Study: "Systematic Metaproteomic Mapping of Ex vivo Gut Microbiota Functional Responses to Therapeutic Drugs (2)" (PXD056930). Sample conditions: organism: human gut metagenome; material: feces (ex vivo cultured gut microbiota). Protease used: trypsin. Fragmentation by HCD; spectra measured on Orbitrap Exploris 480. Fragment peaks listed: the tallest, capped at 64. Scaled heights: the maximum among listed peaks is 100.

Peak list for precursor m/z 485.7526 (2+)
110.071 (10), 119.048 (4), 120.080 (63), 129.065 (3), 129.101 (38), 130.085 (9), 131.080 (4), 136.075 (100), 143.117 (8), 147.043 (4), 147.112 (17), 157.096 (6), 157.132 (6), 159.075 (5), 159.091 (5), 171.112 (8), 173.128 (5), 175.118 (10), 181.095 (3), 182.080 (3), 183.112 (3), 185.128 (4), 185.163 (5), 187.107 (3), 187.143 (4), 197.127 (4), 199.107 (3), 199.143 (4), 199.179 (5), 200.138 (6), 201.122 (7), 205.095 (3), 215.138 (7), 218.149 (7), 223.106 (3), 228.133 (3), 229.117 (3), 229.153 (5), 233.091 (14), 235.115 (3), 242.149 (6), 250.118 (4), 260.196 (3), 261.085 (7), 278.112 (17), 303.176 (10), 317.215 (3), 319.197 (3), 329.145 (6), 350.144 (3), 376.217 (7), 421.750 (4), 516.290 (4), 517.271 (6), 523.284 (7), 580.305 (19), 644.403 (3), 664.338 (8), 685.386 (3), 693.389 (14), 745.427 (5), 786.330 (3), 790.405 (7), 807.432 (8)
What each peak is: 147.112 -> y1+, 218.149 -> y2+, 319.197 -> y3+, 376.217 -> y4+, 523.284 -> y5+, 580.305 -> y6+, 693.389 -> y7+, 807.432 -> y8+, 278.112 -> b2+, 129.101 -> y1-H2O+, 130.085 -> y1-NH3+, 200.138 -> y2-H2O+, 201.122 -> y2-NH3+, 790.405 -> y8-NH3+, 261.085 -> b2-NH3+, 250.118 -> a2+, 131.080 -> int. GT-CO, 143.117 -> int. LG-CO, 159.075 -> int. GT, 171.112 -> int. LG, 205.095 -> int. GF, 228.133 -> int. NL, 120.080 -> immonium F, 136.075 -> immonium Y
Likeliest peptide: YNLGFGTAK (confidence 99%)
Modifications: none
Monoisotopic mass: 969.4920 Da
Precursor mass error: -1.4 ppm
Explained intensity: 66%
Bonds covered: 8 of 8
Order taken from the database: none